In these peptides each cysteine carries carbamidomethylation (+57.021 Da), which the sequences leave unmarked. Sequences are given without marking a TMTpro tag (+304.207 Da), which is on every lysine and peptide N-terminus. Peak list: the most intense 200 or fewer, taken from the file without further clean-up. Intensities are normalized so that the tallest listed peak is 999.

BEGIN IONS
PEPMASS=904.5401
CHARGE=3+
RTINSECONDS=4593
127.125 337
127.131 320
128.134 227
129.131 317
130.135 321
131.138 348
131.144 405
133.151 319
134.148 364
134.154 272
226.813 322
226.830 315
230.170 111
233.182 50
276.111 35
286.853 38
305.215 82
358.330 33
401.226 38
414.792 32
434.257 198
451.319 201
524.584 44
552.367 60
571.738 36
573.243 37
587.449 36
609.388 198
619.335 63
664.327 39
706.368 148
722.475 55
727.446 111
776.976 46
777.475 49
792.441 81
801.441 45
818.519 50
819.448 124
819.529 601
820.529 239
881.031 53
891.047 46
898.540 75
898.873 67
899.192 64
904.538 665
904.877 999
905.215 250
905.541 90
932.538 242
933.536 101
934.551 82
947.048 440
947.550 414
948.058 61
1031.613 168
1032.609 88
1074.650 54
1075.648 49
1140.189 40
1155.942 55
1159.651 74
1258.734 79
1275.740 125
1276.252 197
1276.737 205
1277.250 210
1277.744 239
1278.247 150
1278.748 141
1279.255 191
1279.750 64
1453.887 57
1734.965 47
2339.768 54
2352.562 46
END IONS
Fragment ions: y1 (451.319), y2 (552.367), y3 (609.388), y4 (722.475), y5 (819.529), y6 (934.551), y8 (1453.887), y8²⁺ (727.446), y9²⁺ (776.976), b1 (434.257), b3 (619.335), b4 (706.368), b5 (819.448), b6 (932.538), b7 (1031.613), b8 (1159.651), b9 (1258.734), b12²⁺ (947.048), b5-H2O (801.441), b11-NH3²⁺ (881.031), parent-H2O³⁺ (898.540), parent³⁺ (904.538), tag ion (305.215), reporter ion (127.125), reporter ion (127.131), reporter ion (128.134), reporter ion (129.131), reporter ion (130.135), reporter ion (131.138), reporter ion (131.144), reporter ion (133.151), reporter ion (134.148), reporter ion (134.154), y9²⁺ iso1 (777.475), y5 iso1 (820.529), parent-H2O³⁺ iso1 (898.873), parent³⁺ iso1 (904.877), parent³⁺ iso2 (905.215), b6 iso1 (933.536), b12²⁺ iso1 (947.550), b12²⁺ iso2 (948.058), b7 iso1 (1032.609)
Call: EGQSILVQVSKDPLGTK (99%)
Elemental formula: C102[13C]21H210N24[15N]6O36; Monoisotopic mass: 2710.6051 Da; Mass error: -2.4 ppm; Protein match: Ribonuclease G (cafA, Q6MGS1); Location: 114-130; Taxon: Bdellovibrio bacteriovorus; Precursor neutral mass: 2710.598 Da; Residues the ladder does not order: G2-Q3, S10-K11

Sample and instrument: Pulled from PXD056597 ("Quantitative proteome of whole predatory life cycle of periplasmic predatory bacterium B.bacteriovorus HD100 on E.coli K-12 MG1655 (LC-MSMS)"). The sample derives from Bdellovibrio bacteriovorus HD100. Proteins were proteolysed with trypsin. Note that the instrument was Orbitrap Fusion Lumos.